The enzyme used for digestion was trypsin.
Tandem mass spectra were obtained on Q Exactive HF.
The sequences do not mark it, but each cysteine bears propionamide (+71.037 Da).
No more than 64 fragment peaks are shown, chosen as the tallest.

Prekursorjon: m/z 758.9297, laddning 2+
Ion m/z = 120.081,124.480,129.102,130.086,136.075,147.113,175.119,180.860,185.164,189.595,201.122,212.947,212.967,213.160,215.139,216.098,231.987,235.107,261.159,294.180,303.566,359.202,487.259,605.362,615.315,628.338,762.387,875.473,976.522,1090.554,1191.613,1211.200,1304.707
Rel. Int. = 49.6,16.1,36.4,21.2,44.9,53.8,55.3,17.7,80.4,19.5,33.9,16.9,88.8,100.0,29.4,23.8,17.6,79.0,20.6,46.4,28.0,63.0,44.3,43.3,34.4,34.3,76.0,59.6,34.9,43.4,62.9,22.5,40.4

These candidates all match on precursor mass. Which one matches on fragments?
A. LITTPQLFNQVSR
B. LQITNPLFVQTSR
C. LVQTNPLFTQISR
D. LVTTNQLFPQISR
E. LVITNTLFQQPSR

E
Matches among the b and y ions: 1 for A, 1 for B, 3 for C, 3 for D and 11 for E.

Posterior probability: 99%
Explained peaks:
- 120.081: immonium F
- 175.119: y_1
- 185.164: a_2
- 213.160: b_2
- 215.139: int. IT
- 216.098: int. TN
- 261.159: int. LF
- 359.202: y_3
- 487.259: y_4
- 615.315: y_5
- 762.387: y_6
- 875.473: y_7
- 976.522: y_8
- 1090.554: y_9
- 1191.613: y_10
- 1304.707: y_11